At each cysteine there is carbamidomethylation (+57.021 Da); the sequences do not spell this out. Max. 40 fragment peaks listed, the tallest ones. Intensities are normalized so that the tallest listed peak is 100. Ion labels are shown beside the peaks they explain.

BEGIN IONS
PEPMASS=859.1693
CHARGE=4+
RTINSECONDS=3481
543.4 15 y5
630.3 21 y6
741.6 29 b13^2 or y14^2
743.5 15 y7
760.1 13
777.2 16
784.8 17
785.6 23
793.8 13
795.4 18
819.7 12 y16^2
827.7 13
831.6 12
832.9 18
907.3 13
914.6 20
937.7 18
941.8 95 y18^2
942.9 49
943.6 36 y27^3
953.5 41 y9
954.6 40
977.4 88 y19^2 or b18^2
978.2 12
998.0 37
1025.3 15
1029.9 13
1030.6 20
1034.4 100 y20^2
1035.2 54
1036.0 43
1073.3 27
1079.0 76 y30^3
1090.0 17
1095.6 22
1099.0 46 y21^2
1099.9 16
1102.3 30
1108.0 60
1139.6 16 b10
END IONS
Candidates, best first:
- ISENYSDKSDVENADES[Dehydrated]SSSILKPLISPAAER (prob. 0.30)
- ISENYSDKSDVENADE[Dehydrated]SSSSILKPLISPAAER (prob. 0.15)
- ISENYSDKSDVENAD[Dehydrated]ESSSSILKPLISPAAER (prob. 0.15)
- ISENYSDKSDVENADESS[Dehydrated]SSILKPLISPAAER (prob. 0.10)
Too few site-determining ions to place the modification firmly.
Measured neutral mass: 3432.648 Da

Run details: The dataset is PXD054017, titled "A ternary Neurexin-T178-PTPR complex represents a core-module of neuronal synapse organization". The study covers Mus musculus and Rattus norvegicus. Sample details: material: brain membrane fraction; treatment: affinity purification with anti-TAFA2; method: Orbitrap Elite, CID top10. Proteolysis was carried out with trypsin. Precursors were fragmented using CID. Low-resolution MS/MS; allow 0.5 m/z on fragment masses.